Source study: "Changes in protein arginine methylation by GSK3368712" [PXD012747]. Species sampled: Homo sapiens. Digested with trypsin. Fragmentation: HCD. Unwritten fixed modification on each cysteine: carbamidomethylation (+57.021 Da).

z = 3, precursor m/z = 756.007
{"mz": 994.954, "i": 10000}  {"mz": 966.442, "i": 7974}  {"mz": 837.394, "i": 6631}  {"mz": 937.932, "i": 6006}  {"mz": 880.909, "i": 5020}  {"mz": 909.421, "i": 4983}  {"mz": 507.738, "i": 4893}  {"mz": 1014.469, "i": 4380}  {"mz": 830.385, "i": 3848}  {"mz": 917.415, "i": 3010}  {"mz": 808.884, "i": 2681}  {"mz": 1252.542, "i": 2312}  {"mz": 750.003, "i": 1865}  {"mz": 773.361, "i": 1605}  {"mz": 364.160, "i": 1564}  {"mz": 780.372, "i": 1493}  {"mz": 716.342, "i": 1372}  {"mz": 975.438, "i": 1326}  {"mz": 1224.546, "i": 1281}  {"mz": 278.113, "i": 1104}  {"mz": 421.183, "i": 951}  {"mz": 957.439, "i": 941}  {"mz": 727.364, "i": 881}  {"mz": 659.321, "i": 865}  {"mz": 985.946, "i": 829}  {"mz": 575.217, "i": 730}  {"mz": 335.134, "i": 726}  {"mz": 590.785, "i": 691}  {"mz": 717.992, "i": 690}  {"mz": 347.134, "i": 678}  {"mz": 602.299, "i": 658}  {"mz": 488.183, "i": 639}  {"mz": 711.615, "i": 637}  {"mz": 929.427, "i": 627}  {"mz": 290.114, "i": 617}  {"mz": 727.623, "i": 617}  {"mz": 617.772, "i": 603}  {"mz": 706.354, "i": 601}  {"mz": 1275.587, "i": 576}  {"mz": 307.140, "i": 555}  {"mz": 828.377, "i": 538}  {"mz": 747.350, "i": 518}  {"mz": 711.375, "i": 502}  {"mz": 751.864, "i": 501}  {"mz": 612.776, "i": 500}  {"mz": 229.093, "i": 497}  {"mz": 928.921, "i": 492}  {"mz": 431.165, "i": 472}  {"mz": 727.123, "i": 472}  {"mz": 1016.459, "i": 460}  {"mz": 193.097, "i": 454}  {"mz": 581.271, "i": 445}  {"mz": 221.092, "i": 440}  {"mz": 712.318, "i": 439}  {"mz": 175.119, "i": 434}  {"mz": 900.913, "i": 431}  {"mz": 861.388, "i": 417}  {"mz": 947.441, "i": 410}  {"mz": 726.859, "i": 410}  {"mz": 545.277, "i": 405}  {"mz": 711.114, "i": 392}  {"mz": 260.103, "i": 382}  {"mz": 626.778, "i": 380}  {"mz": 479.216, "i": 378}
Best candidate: GGYGGGGSGGGGR(me)GGFPSGGGGGGGQQR
Probability: 99%
Modified residues: methylation on R13; Elemental formula: C90H136N36O34; Monoisotopic mass: 2265.0020 Da; Share of listed intensity explained: 86%; Backbone bonds with an ion: 21 of 27; Protein: RNA-binding protein FUS (FUS, P35637); Position in protein: 395-422; Organism: Homo sapiens; Neutral mass: 2264.999 Da
Fragment assignments:
  175.119 y1
  193.097 GY-CO internal
  221.092 GY internal
  229.093 GGGG internal
  260.103 b3-H2O
  278.113 b3
  307.140 a4
  335.134 b4
  431.165 b6-H2O
  488.183 b7-H2O
  507.738 y12++
  545.277 y5
  575.217 b8-H2O
  581.271 y13++
  602.299 y6
  617.772 b16-H2O++
  626.778 b16++
  659.321 y7
  716.342 y8
  717.992 y26+++
  750.003 precursor-H2O+++
  751.864 y17++
  773.361 y9
  780.372 y18++
  808.884 y19++
  830.385 y10
  837.394 y20++
  880.909 y21++
  900.913 y22-NH3++
  909.421 y22++
  917.415 y11
  928.921 y23-H2O++
  929.427 y23-NH3++
  937.932 y23++
  957.439 y24-H2O++
  966.442 y24++
  985.946 y25-H2O++
  994.954 y25++
  1014.469 y12
  1224.546 a16
  1252.542 b16
  1275.587 y15